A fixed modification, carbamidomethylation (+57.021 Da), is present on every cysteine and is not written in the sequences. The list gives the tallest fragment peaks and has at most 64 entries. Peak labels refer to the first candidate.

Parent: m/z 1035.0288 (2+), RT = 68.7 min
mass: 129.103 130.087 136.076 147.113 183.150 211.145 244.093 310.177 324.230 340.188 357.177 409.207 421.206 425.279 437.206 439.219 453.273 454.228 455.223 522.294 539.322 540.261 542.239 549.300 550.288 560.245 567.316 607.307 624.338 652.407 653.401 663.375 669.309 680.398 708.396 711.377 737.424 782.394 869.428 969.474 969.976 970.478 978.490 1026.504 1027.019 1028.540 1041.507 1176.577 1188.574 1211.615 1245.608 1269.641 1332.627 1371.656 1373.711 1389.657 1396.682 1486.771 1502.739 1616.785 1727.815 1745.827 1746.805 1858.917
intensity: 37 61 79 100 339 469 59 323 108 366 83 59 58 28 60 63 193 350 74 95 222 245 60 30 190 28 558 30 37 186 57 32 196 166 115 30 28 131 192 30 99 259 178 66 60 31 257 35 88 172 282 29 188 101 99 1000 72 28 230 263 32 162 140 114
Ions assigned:
129.103 y1-H2O+
130.087 y1-NH3+
136.076 imm. Y
147.113 y1+
183.150 a2+
211.145 b2+
244.093 int. EN
310.177 y2+
324.230 b3+
340.188 int. PLE
357.177 int. LEN
421.206 y3-H2O+
425.279 a4+
439.219 y3+
453.273 b4+
454.228 int. PLEN
539.322 a5+
540.261 y4+
549.300 b5-H2O+
550.288 b5-NH3+
567.316 b5+
624.338 int. PLENIG
652.407 a6+
663.375 b6-NH3+
669.309 y5+
680.398 b6+
737.424 b7+
782.394 y6+
869.428 y7+
969.474 y18-H2O++
969.976 y18-NH3++
970.478 y8+
978.490 y18++
1026.504 precursor-NH3++
1028.540 b10+
1041.507 y9+
1188.574 y10+
1245.608 y11+
1269.641 b13-H2O+
1332.627 y12+
1371.656 y13-H2O+
1389.657 y13+
1502.739 y14+
1616.785 y15+
1727.815 y16-H2O+
1745.827 y16+
1858.917 y17+
Proposed sequence: IPLENIGSGFATSLETEYK
Reliability: confident
Next best: none
Mods: none | Backbone bonds with an ion: 18 of 18 | Protein match: Aconitate hydratase (acnA, Q57FS8) | Organism: Brucella abortus | Observed mass: 2068.043 Da

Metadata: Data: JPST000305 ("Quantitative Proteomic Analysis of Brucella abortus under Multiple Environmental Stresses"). Organism: Brucella abortus. Sample conditions: strain: 104-M; material: cells. Peptides were produced with trypsin as the protease. What were the spectra measured on? Q Exactive.